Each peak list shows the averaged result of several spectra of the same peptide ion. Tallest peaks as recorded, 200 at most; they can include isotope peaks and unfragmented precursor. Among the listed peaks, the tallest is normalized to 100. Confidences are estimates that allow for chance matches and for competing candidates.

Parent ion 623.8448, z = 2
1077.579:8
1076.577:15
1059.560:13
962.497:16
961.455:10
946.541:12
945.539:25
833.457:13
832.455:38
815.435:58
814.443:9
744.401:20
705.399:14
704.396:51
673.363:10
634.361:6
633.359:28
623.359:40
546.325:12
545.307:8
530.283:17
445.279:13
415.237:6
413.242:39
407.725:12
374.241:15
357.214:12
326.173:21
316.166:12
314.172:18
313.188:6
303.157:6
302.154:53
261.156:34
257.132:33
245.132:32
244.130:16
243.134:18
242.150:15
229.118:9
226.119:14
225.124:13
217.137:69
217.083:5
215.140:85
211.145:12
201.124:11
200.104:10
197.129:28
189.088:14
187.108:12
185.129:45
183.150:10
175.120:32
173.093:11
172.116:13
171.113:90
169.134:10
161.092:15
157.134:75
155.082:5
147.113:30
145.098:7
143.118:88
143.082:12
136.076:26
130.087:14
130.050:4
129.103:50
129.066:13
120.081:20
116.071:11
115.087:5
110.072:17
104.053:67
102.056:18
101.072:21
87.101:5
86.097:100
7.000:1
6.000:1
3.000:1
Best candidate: AVMLQASTALNK [99%]
Chemical formula: C53H95N15O17S
Theoretical neutral mass: 1245.6751 Da
Cleavages seen: 10 of 11
Source protein: Methyl-accepting chemotaxis protein IV (tap, P07018)
Position in protein: 58-69
Taxon: Escherichia coli
Fragment ions: {"86.097": "Imm-L/I", "87.101": "Imm-L/I 13C", "101.072": "Imm-Q", "104.053": "Imm-M", "129.103": "y1-H2O", "130.087": "y1-NH3", "143.118": "a2", "145.098": "int(TA-CO)", "147.113": "y1", "155.082": "int(TA-H2O)", "157.134": "int(AL-CO)", "161.092": "int(ST-CO)", "171.113": "b2", "172.116": "b2 13C", "173.093": "int(TA)", "185.129": "int(AL)", "189.088": "int(ST)", "200.104": "int(QA)", "217.137": "int(ML-CO)", "242.150": "int(LQ)", "244.130": "y2-NH3", "245.132": "int(ML)", "261.156": "y2", "302.154": "b3", "303.157": "b3 13C", "313.188": "int(LQA)", "357.214": "y3-NH3", "374.241": "y3", "407.725": "y8-H2O++", "415.237": "b4", "445.279": "y4", "530.283": "y10-NH3++", "546.325": "y5", "633.359": "y6", "634.361": "y6 13C", "704.396": "y7", "705.399": "y7 13C", "814.443": "y8-H2O", "815.435": "y8-NH3", "832.455": "y8", "833.457": "y8 13C", "945.539": "y9", "946.541": "y9 13C", "1059.560": "y10-NH3", "1076.577": "y10", "1077.579": "y10 13C"}

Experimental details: Species of origin: Escherichia coli. The method of fragmentation was HCD.